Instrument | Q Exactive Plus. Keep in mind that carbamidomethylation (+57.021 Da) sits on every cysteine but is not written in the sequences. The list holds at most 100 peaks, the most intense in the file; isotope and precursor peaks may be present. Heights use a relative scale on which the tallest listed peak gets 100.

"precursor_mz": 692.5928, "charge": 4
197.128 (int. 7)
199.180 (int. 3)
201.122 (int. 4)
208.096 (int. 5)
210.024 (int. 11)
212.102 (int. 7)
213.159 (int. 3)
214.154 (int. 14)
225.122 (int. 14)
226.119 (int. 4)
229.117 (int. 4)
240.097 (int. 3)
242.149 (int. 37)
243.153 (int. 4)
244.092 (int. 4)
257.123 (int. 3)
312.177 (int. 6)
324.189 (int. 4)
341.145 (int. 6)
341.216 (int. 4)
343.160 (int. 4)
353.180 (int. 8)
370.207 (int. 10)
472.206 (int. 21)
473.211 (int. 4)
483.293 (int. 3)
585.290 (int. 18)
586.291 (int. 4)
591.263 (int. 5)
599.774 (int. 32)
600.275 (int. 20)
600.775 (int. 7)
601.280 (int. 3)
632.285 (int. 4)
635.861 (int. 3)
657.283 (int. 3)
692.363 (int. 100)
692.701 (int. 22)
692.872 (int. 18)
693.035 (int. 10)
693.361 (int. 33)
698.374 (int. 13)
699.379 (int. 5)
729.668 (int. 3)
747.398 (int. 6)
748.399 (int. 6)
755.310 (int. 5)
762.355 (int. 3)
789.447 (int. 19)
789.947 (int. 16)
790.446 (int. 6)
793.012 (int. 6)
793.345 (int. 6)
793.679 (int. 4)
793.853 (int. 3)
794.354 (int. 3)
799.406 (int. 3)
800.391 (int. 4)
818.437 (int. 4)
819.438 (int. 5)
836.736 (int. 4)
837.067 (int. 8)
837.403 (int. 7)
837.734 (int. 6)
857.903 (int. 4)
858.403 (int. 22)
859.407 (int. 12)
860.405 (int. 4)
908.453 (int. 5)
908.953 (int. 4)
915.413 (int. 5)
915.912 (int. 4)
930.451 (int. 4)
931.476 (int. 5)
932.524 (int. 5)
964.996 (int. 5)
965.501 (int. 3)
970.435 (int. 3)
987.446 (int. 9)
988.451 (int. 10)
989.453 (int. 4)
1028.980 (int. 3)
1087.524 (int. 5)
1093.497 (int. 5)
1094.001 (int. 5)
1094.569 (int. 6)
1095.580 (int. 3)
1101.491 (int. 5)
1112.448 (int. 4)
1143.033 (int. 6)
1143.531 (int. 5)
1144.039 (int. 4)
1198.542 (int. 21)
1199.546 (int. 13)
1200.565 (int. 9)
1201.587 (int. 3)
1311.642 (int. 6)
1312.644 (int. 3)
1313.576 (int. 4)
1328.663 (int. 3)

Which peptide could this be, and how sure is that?
LQQLVENIDKATTDPNECLICHR
Confidence: 99%

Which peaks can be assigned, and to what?
y2	312.177
y3	472.206
y4	585.290
y5	698.374
y6	858.403
y7	987.446
y8	1101.491
y9	1198.542
y9++	599.774
y10	1313.576
y10++	657.283
y14++	857.903
y15++	915.413
y17++	1028.980
y18++	1093.497
y19++	1143.033
y19+++	762.355
b2	242.149
b3	370.207
b4	483.293
y9-NH3++	591.263
b2-NH3	225.122
b3-NH3	353.180
a2	214.154
internal VE-CO	201.122
internal PN	212.102
internal LV	213.159
internal VE	229.117
internal EN	244.092
internal QQ	257.123
internal PNE	341.145
internal QLV	341.216
internal VEN	343.160
b2 isotope	243.153
y3 isotope	473.211
y4 isotope	586.291
y9++ isotope	600.275
y9++ 2nd isotope	600.775
y9++ 3rd isotope	601.280
y5 isotope	699.379
y6 isotope	859.407
y6 2nd isotope	860.405
y15++ isotope	915.912
y7 isotope	988.451
y7 2nd isotope	989.453
y18++ isotope	1094.001
y19++ isotope	1143.531
y19++ 2nd isotope	1144.039
y9 isotope	1199.546
y9 2nd isotope	1200.565
y9 3rd isotope	1201.587

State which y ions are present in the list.
y2, y3, y4, y5, y6, y7, y8, y9, y10, y14, y15, y17, y18 and y19.

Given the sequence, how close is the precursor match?
The deviation from the calculated m/z of 692.5930 is -0.3 ppm.

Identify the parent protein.
Sal-like protein 4 (Sall4, Q8BX22), residues 558 to 580.

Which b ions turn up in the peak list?
b2, b3 and b4.